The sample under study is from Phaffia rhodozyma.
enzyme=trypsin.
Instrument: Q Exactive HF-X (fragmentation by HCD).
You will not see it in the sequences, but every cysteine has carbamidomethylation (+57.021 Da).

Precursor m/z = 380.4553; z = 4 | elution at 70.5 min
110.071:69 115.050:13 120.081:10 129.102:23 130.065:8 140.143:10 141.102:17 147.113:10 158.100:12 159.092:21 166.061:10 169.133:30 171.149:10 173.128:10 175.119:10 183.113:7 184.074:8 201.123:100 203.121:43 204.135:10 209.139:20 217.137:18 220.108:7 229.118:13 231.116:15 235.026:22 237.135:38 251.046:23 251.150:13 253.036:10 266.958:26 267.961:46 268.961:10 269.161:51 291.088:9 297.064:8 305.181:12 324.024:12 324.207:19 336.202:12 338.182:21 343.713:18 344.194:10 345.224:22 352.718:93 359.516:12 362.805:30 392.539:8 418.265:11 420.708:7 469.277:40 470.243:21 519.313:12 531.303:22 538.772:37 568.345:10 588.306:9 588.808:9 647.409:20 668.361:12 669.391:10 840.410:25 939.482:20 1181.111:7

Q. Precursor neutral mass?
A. First m/z − 1.00728, then × 4: 1517.792 Da.

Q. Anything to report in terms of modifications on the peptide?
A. No, nothing to report.

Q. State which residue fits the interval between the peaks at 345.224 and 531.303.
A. Delta = 186.079; match: tryptophan (W) (residue mass 186.079).

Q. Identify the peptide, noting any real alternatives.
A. IMVVHVGDHWAVR, very high

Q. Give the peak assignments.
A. 110.071 -> immonium H, 159.092 -> immonium W, 175.119 -> y_1, 217.137 -> a_2, 336.202 -> internal-VVH, 345.224 -> y_3, 359.516 -> y_9+++, 392.539 -> y_10+++, 420.708 -> y_7++, 470.243 -> y_8++, 531.303 -> y_4, 538.772 -> y_9++, 588.306 -> y_10++, 588.808 -> y_10++ isotope, 668.361 -> y_5, 840.410 -> y_7, 939.482 -> y_8

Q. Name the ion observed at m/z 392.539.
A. The peak at m/z 392.539 is y_10+++: the last 10 residues (VHVGDHWAVR), charge 3+.